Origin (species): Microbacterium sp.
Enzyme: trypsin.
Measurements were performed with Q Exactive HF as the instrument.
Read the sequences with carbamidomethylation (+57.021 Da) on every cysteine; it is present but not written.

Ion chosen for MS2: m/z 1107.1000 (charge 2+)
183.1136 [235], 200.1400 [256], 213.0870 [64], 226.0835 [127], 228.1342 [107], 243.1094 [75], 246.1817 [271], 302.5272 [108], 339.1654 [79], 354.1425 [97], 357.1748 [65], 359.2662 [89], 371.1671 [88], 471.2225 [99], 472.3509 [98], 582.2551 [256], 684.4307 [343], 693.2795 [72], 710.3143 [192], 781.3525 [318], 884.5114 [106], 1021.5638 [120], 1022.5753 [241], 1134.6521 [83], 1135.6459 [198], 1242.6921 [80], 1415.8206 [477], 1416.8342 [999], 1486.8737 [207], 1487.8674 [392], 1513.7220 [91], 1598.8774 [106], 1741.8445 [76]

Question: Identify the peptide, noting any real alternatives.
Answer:
#1 QVENQQAPALLHAEPDLLVK (99%)

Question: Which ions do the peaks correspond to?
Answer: 200.1400 -> a2; 213.0870 -> int. PD; 228.1342 -> b2; 243.1094 -> int. NQ; 246.1817 -> y2; 339.1654 -> b3-H2O; 357.1748 -> b3; 359.2662 -> y3; 371.1671 -> int. NQQ; 471.2225 -> b4; 472.3509 -> y4; 582.2551 -> b5-NH3; 684.4307 -> y6; 710.3143 -> b6-NH3; 781.3525 -> b7-NH3; 884.5114 -> y8; 1021.5638 -> y9; 1134.6521 -> y10; 1415.8206 -> y13; 1486.8737 -> y14; 1741.8445 -> b16

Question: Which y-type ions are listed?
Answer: y2, y3, y4, y6, y8, y9, y10, y13 and y14.

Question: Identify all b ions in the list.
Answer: b2, b3, b4 and b16.